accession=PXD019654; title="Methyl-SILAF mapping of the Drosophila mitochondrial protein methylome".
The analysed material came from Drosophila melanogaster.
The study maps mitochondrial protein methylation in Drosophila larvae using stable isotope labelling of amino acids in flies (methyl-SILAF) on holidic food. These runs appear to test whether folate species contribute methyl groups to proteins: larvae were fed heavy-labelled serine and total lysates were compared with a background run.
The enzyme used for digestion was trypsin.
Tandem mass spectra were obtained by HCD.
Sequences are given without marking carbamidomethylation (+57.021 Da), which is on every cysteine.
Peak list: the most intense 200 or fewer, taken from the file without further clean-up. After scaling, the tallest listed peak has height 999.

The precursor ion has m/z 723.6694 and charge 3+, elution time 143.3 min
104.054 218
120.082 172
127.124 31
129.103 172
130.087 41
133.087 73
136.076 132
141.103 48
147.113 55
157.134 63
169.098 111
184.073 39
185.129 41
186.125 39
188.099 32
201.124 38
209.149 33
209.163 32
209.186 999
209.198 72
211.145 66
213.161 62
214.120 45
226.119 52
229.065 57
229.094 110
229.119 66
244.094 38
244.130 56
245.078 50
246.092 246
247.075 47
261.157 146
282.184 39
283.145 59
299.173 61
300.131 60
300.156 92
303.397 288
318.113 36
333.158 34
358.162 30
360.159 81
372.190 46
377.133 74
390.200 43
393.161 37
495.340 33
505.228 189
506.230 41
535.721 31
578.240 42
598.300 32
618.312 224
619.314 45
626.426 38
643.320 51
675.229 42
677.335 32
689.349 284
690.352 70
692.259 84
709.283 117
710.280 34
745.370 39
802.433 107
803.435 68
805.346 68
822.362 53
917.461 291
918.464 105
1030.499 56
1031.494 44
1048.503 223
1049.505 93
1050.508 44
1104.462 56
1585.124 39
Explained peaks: 147.113 y1+ +K, 261.157 y2+ +N, 390.200 y3+ +E, 505.228 y4+ +D, 618.312 y5+ +L, 689.349 y6+ +A, 802.433 y7+ +L, 917.461 y8+ +D, 1048.503 y9+ +M, 246.092 b2+ +MN, 377.133 b3+ +M, 709.283 b6+ +FNA, 822.362 b7+ +I, 129.103 y1-H2O+, 130.087 y1-NH3+, 244.130 y2-NH3+, 372.190 y3-H2O+, 1030.499 y9-H2O+, 229.065 b2-NH3+, 692.259 b6-NH3+, 805.346 b7-NH3+, 1104.462 b10-NH3+, 157.134 AI-CO internal, 185.129 AI internal, 201.124 DL-CO internal, 229.094 NN internal, 229.119 DL internal, 244.094 EN internal, 245.078 DE internal, 247.075 MD internal, 299.173 NAI internal, 300.131 NNA internal, 300.156 DLA internal, 318.113 AMD internal, 333.158 FNA internal, 358.162 LDE internal, 360.159 MDL internal, 393.161 NMF internal, 104.054 M immonium, 120.082 F immonium, 506.230 y4+ iso1, 619.314 y5+ iso1, 690.352 y6+ iso1, 710.280 b6+ iso1, 803.435 y7+ iso1, 918.464 y8+ iso1, 1031.494 y9-H2O+ iso1, 1049.505 y9+ iso1, 1050.508 y9+ iso2
Rank 1: MNMFNAINNAMDLALDENK
Chance of being right: 99%
Mods: none
Calculated mass: 2167.9700 Da
Mass error: +7.5 ppm
Intensity explained: 63%
Neutral mass: 2167.986 Da